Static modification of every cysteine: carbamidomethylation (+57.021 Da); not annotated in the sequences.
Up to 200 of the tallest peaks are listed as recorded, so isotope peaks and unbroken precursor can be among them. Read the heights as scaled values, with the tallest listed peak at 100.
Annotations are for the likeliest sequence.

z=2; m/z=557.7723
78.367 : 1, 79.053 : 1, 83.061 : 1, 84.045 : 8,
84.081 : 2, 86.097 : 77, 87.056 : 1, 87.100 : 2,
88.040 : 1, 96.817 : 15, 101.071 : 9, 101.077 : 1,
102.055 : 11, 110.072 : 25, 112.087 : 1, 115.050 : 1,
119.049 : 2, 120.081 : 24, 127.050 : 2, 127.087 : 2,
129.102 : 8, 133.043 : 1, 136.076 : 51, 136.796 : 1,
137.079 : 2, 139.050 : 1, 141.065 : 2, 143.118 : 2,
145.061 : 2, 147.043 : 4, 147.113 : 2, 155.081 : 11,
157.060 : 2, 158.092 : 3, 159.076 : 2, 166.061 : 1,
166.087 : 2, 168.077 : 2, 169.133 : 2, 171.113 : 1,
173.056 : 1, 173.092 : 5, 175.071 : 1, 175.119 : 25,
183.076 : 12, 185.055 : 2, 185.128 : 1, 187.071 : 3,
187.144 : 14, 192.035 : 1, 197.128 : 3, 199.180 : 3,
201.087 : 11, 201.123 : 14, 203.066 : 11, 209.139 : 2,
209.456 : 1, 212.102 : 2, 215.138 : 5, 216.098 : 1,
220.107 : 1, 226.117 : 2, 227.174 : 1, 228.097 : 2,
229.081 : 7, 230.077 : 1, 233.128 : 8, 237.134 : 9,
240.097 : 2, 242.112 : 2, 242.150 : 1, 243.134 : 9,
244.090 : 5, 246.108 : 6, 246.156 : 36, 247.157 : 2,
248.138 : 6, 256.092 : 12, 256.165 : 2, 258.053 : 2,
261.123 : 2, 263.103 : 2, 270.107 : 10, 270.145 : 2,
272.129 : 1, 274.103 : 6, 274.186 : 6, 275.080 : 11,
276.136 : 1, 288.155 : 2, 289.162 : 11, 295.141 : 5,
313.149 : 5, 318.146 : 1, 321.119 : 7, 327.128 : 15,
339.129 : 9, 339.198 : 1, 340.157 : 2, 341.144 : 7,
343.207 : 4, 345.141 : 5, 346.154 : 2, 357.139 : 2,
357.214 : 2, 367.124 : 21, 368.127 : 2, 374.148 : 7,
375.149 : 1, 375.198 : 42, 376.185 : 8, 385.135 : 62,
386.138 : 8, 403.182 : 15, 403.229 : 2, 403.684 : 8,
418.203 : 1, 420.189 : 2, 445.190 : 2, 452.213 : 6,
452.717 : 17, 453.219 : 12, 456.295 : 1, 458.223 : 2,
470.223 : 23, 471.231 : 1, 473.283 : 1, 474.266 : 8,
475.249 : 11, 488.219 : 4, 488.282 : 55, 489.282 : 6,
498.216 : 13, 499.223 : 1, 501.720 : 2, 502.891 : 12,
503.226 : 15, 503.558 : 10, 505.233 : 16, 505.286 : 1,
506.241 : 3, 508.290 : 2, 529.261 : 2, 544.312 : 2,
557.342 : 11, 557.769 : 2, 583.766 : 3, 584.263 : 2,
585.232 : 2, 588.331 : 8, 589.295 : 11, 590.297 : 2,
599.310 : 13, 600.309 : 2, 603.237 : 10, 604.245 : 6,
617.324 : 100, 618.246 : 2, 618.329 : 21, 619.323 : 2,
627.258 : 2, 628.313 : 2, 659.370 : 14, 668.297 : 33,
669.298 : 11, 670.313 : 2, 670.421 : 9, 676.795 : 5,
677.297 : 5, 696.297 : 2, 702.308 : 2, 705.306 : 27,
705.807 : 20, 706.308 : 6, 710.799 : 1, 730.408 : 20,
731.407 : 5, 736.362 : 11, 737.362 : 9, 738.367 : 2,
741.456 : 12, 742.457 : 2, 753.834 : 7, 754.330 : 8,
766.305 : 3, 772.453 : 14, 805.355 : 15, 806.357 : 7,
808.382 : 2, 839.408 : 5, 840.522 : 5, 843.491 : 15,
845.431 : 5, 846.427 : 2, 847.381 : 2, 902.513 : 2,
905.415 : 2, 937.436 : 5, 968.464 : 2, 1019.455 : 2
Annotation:
- 175.119: y1
- 246.156: y2
- 375.198: y3
- 488.282: y4
- 617.324: y5
- 730.408: y6
- 845.431: y7
- 183.076: b2
- 270.107: b3
- 385.135: b4
- 498.216: b5
- 627.258: b6
- 158.092: y1-NH3
- 599.310: y5-H2O
- 458.223: y8-NH3++
- 367.124: b4-H2O
- 84.045: a1
- 155.081: a2
- 242.112: a3
- 357.139: a4
- 470.223: a5
- 557.769: p++
- 141.065: AS-H2O internal
- 159.076: AS internal
- 173.092: EA-CO internal
- 175.071: SD-CO internal
- 185.055: SD-H2O internal
- 201.087: EA internal
- 203.066: SD internal
- 215.138: IE-CO internal
- 243.134: IE internal
- 256.092: ASD-H2O internal
- 274.103: ASD internal
- 445.190: SDIE internal
- 86.097: Imm-L/I
- 88.040: Imm-D
- 101.071: Imm-Q
- 102.055: Imm-E
- 112.087: Imm-R-NH3
- 87.100: Imm-L/I isotope
- 247.157: y2 isotope
- 368.127: b4-H2O isotope
- 386.138: b4 isotope
- 471.231: a5 isotope
- 489.282: y4 isotope
- 499.223: b5 isotope
- 600.309: y5-H2O isotope
- 618.329: y5 isotope
- 731.407: y6 isotope
Best match: (pyro)-QASDIEIEAR 0.99
Precursor error: -0.2 ppm | Intensity explained: 44% | Backbone bonds with an ion: 8 of 9 | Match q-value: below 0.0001

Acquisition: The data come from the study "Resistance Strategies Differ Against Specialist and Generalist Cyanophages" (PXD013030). Sample details: organism: Synechococcus; treatment: cyanophage infection. The enzyme used for digestion was trypsin. Instrument: Q Exactive, HCD.